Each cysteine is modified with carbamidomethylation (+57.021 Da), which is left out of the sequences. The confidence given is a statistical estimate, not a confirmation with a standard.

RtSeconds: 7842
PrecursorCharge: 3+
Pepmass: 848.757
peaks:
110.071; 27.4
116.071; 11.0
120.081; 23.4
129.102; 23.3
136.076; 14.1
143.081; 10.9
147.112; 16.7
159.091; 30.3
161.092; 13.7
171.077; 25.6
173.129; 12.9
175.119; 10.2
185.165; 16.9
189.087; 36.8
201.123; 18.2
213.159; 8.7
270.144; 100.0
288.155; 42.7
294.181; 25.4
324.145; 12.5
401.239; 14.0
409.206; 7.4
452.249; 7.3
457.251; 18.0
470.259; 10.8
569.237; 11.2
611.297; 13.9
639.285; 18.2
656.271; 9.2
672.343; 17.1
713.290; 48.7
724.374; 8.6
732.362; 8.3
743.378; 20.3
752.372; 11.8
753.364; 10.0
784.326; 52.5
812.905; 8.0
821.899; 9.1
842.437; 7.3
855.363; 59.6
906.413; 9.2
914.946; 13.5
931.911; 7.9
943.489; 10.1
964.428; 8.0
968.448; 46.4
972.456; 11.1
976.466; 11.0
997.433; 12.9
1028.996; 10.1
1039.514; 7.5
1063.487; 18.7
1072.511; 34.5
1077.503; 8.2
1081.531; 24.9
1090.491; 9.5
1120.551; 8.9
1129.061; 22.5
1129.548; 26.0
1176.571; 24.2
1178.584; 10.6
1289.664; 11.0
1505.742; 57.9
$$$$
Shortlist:
1. STVLSLDWHPNNVLLAAGSCDFK - 0.99
Mods: only the fixed ones; Formula: C113H174N30O35S; Calculated mass: 2543.2479 Da; Backbone bonds with an ion: 18 of 22; Neutral mass: 2543.249 Da; Residues the ladder does not order: S1-T2, P10-V13
Fragment annotation: 110.071 (H immonium) | 120.081 (F immonium) | 129.102 (y1-H2O) | 143.081 (internal AA) | 147.112 (y1) | 159.091 (W immonium) | 161.092 (a2) | 171.077 (b2-H2O) | 173.129 (internal TV-CO) | 185.165 (internal VL-CO) | 189.087 (b2) | 201.123 (internal TV) | 213.159 (internal VL) | 270.144 (b3-H2O) | 288.155 (b3) | 294.181 (y2) | 324.145 (internal WH) | 401.239 (b4) | 409.206 (y3) | 470.259 (b5-H2O) | 569.237 (y4) | 656.271 (y5) | 713.290 (y6) | 732.362 (b13++) | 753.364 (y14++) | 784.326 (y7) | 821.899 (y15++) | 855.363 (y8) | 914.946 (y16++) | 968.448 (y9) | 972.456 (y17++) | 1028.996 (y18++) | 1039.514 (b9) | 1072.511 (y19++) | 1081.531 (y10) | 1120.551 (y20-NH3++) | 1129.061 (y20++) | 1178.584 (y21++) | 1505.742 (y14)

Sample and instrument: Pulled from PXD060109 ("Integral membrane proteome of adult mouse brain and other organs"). Taxon: Mus musculus. Sample details: genotype: wild type; material: lung; extract: integral membrane fraction (carbonate-extracted); time: adult. The digestion used trypsin.